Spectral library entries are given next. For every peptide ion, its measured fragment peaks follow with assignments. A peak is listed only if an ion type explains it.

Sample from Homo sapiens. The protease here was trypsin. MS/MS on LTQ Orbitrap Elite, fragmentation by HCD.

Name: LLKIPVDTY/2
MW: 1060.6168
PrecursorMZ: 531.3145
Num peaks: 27
136.076 78 imm Y
169.133 15 internal PV-CO
182.081 100 y1
183.149 13 internal IP-CO
189.087 17 internal DT-CO
197.129 18 internal PV
199.180 68 a2
211.146 9 internal IP
217.082 30 internal DT
227.176 22 b2
242.187 20 internal LK
265.121 10 y2-H2O
283.128 45 y2
312.155 40 internal PVD
355.270 34 b3
380.145 14 y3-H2O
390.258 6 b7++
413.203 28 internal PVDT
450.343 11 b4-H2O
468.355 66 b4
565.417 9 b5
576.267 28 y5-H2O
594.277 56 y5
707.365 14 y6
779.501 18 b7
817.459 10 y7-H2O
835.459 26 y7
Estimated probability: 0.99